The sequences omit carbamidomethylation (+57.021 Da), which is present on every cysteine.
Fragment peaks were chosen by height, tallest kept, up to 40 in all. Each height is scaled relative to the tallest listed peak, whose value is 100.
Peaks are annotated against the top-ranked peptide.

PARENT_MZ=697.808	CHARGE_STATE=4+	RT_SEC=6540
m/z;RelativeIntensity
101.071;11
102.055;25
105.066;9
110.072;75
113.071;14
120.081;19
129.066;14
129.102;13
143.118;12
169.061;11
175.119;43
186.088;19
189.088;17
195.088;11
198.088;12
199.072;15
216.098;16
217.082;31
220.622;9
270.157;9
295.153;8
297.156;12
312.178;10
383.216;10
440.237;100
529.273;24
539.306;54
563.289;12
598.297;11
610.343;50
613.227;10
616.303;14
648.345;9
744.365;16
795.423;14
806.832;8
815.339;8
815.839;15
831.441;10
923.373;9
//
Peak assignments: 175.119 is y1, 312.178 is y2, 383.216 is y3, 440.237 is y4, 220.622 is y4^2+, 539.306 is y5, 270.157 is y5^2+, 610.343 is y6, 795.423 is y8, 529.273 is b5, 616.303 is b6, 744.365 is b7, 815.339 is b16^2+, 295.153 is y2-NH3, 598.297 is b6-H2O, 806.832 is b16-NH3^2+, 129.066 is internal-GA, 186.088 is internal-GQ, 189.088 is internal-SE-CO, 195.088 is internal-GH, 198.088 is internal-SQ-H2O, 199.072 is internal-SE-H2O, 216.098 is internal-SQ, 217.082 is internal-SE, 101.071 is imm(Q), 102.055 is imm(E), 110.072 is imm(H), 120.081 is imm(F), 815.839 is b16^2+ M+1
Peptide call: RGVSESQASDSEGHSDFSEGQAVGAHR selected as M+1
Estimated probability: 0.15
Alternative assignments: RGVSESQ[+0.9840]ASDSEGHSDFSEGQAVGAHR, probability 0.05; RGVSESQASDSEGHSDFSEGQ[+0.9840]AVGAHR, probability 0.05
Precursor neutral mass: 2787.203 Da (M+1 peak)

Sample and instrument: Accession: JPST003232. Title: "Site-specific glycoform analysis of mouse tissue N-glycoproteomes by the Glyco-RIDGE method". Species: Mus musculus. The study maps site-specific N-glycoforms across six mouse tissues (kidney, liver, pancreas, spleen, stomach, testis) to compare glycan heterogeneity between tissues. It uses an MS1-based glycopeptide detection method (Glyco-RIDGE). Glycopeptides were desialylated and some were fractionated on reversed-phase (ODS) before LC-MS. Tissue proteins digested, glycopeptides enriched and desialylated (sialidase), optionally fractionated on ODS; analysed on monolithic column nanoLC with LTQ Orbitrap Velos, data-dependent HCD. Sample conditions: material: stomach. The protease used was trypsin. The instrument used was LTQ Orbitrap Velos.